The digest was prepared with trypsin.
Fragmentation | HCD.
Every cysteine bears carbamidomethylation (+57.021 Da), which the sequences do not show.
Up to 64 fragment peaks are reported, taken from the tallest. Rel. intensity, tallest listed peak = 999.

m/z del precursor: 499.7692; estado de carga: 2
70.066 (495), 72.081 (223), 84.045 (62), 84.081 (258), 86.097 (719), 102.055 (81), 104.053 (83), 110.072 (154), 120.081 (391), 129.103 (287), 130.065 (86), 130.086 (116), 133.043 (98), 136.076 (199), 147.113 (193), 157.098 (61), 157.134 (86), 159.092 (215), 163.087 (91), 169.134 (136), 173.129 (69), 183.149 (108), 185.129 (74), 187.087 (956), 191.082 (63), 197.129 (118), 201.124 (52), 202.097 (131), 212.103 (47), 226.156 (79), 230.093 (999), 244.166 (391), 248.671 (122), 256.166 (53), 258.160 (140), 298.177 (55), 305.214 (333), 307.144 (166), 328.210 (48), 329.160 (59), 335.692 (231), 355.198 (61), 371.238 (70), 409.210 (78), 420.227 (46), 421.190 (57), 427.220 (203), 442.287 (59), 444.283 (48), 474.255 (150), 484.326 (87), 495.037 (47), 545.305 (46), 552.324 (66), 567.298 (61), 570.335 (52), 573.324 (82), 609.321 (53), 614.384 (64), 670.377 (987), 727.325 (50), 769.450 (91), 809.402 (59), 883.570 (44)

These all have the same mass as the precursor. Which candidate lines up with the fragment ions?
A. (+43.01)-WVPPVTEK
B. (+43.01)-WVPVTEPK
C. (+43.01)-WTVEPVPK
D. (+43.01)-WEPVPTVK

(+43.01)-WVPVTEPK, candidate B.

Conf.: almost certain, 99%
Fragment assignments:
147.113  y_1+
244.166  y_2+
474.255  y_4+
573.324  y_5+
670.377  y_6+
335.692  y_6++
769.450  y_7+
230.093  b_1+
329.160  b_2+
129.103  y_1-H2O+
130.086  y_1-NH3+
226.156  y_2-H2O+
355.198  y_3-H2O+
202.097  a_1+
169.134  int(VP-CO)
173.129  int(VT-CO)
197.129  int(VP)
201.124  int(VT)
298.177  int(PVT)
427.220  int(PVTE)
70.066  immonium P
72.081  immonium V
84.045  immonium E-H2O
84.081  immonium K-NH3
102.055  immonium E
159.092  immonium W